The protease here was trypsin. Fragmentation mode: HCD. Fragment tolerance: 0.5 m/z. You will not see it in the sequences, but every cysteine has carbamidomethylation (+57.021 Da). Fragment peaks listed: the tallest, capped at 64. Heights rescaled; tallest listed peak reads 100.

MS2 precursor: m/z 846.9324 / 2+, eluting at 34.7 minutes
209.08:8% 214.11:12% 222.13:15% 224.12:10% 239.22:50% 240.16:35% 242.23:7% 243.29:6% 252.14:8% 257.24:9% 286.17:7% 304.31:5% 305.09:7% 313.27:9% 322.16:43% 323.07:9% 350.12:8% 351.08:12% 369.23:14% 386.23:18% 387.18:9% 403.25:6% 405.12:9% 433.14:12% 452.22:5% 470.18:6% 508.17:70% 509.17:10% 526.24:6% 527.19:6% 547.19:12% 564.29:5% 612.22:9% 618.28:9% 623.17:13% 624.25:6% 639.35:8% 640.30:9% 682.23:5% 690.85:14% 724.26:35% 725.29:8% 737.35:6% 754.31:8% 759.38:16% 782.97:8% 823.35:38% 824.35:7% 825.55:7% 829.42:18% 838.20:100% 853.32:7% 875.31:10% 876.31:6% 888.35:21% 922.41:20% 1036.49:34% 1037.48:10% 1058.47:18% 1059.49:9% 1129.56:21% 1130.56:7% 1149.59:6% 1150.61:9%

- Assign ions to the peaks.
    239.22 b2-H2O
  257.24 b2
  305.09 y2-NH3
  322.16 y2
  369.23 b3-NH3
  386.23 b3
  403.25 y7-H2O++
  433.14 y3-H2O
  470.18 b4-NH3
  508.17 y4
  509.17 y4 13C
  526.24 b5-H2O
  527.19 b5-NH3
  623.17 y5
  624.25 y5 13C
  639.35 b6-H2O
  640.30 b6-NH3
  724.26 y6
  725.29 y6 13C
  754.31 b7-NH3
  782.97 y14++
  823.35 y7
  824.35 y7 13C
  838.20 prec-H2O++
  853.32 b8-NH3
  922.41 y8
  1036.49 y9
  1037.48 y9 13C
  1149.59 y10

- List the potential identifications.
  - QKETGLNVVTDGEFR [very strong, 99%]

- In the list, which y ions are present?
  y2, y4, y5, y6, y7, y8, y9, y10 and y14.

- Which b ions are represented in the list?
  b2 and b3.

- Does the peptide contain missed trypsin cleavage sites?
  1 in total, after K2.

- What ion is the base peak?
  The peak at m/z 838.20 is the ion prec-H2O++, which here means the whole peptide after loss of water.